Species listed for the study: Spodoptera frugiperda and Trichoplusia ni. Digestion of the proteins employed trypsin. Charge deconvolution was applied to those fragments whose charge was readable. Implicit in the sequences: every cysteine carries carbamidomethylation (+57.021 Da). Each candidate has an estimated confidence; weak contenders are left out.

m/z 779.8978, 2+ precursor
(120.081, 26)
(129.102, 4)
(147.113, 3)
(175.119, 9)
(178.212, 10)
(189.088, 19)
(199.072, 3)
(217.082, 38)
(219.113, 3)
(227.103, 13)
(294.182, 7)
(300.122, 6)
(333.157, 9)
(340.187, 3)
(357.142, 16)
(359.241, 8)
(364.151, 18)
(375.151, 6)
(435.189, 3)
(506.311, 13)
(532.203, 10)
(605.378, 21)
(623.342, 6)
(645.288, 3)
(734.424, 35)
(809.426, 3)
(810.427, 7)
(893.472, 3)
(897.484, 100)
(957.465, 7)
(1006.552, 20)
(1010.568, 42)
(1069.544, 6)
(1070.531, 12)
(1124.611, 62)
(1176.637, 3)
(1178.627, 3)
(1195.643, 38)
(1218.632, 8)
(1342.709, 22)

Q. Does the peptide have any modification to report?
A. Nope.

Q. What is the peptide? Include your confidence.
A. SEFANLYEVFALR 0.99

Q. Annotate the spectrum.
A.
897.484  y7
1124.611  y9
1010.568  y8
217.082  b2
1195.643  y10
734.424  y6
120.081  imm F
1342.709  y11
605.378  y5
189.088  a2
364.151  b3
506.311  y4
532.203  b5-NH3
175.119  y1
333.157  internal FAN
359.241  y3
219.113  internal FA
1178.627  y10-NH3
435.189  b4
199.072  b2-H2O
645.288  b6-NH3

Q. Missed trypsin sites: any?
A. Zero.